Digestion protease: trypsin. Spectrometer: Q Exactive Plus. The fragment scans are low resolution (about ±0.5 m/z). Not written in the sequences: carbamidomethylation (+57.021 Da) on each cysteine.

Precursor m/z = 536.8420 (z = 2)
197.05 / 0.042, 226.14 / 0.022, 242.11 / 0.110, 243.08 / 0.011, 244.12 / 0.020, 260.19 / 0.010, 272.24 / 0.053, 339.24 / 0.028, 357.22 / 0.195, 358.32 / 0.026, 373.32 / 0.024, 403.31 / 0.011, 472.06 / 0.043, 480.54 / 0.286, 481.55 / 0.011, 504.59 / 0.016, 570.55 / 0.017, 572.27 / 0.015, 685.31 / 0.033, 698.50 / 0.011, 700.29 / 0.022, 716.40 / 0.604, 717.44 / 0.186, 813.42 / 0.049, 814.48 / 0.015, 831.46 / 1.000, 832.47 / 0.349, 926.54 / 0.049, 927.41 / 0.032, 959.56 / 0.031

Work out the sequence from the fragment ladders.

The precursor ion at m/z 536.8420 carries charge 2+, so its neutral mass is 1071.669 Da.

y ions: C-terminus first, starting mass water plus a proton (19.018):
y2 260.19: +241.17 = a gap that may be K/Q + L/I (this step gives no order)
y3 373.32: +113.13 = L/I
y ion 716.40: +343.08 = an unread stretch
y ion 831.46: +115.06 = D
y ion 959.56: +128.10 = K/Q
Remainder from the last y ion to MH+: 113.12 = L/I

Starting from a proton (1.007), the b series reads from the N-terminus:
b2 242.11: +241.10 = a gap that may be K/Q + L/I (this step gives no order)
b3 357.22: +115.11 = D
b ion 700.29: +343.07 = an unread stretch
b ion 926.54: +226.25 = a gap that may be E + P, or L/I + L/I (this step gives no order)
Whole peptide (MH+, less water) minus the last b ion: 128.13 = K/Q

b 926.54 plus y 260.19 differs from the neutral mass plus two protons by 113.05 = L/I

Combined: L(K/Q)D<343.07>LL(K/Q). These steps give only the mass of each gap. Any L could be I.

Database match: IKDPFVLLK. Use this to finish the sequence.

PFV accounts for the 343.07 gap (calc. 343.190).
Whole peptide: calculated 1071.669 Da, measured 1071.669.

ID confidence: 0.99
Labelled peaks:
242.11 → b2
260.19 → y2
339.24 → b3-18
357.22 → b3
358.32 → b3 M+1
373.32 → y3
480.54 → y8^2+
700.29 → b6
716.40 → y6
717.44 → y6 M+1
831.46 → y7
832.47 → y7 M+1
926.54 → b8
927.41 → b8 M+1
959.56 → y8